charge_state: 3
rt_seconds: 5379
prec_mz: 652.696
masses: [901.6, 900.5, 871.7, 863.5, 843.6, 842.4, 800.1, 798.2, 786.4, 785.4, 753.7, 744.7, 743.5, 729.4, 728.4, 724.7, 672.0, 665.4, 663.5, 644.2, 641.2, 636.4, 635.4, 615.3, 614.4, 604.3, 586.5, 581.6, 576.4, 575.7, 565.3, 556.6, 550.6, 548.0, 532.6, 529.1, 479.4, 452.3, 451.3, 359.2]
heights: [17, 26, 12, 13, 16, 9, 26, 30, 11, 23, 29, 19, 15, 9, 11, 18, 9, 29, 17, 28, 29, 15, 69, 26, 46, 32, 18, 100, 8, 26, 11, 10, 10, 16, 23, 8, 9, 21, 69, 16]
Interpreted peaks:
y9^3: 581.6
y1: 451.3
y2: 614.4
y8^2: 798.2
b10^2: 753.7
y5: 900.5
y4: 785.4
y1 iso1: 452.3
b7^2: 586.5
y7^2: 724.7
y5 iso1: 901.6
y9^2: 871.7
y4 iso1: 786.4
y3: 728.4
b9^2: 672.0
b6^2: 529.1
Peptide: TIFFK[TMTpro]DDGNYK[TMTpro]
Conf.: 99%
PTMs: a TMTpro tag on K5 and a TMTpro tag on K11 | Molecular formula: C79[13C]14H140N16[15N]4O25 | Calculated monoisotopic mass: 1955.0650 Da | Matched intensity: 48% | Bond coverage: 8 of 10 | Taxon: Aequorea victoria

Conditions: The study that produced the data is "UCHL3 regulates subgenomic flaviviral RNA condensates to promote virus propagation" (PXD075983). Sample: Homo sapiens. Conditions of this sample: strain: HEK293; material: streptavidin pulldown of cell lysate; extract: biotinylated proteins (BASU proximity labelling, streptavidin enrichment); mixed conditions: ZIKV sfRNA-BoxB or control RNA motif, Zika virus or mock infection. Enzymatic digestion was performed using trypsin. The fragmentation method was CID, and the measurements were made on Q Exactive HF. Fragment m/z values are accurate only to about 0.5.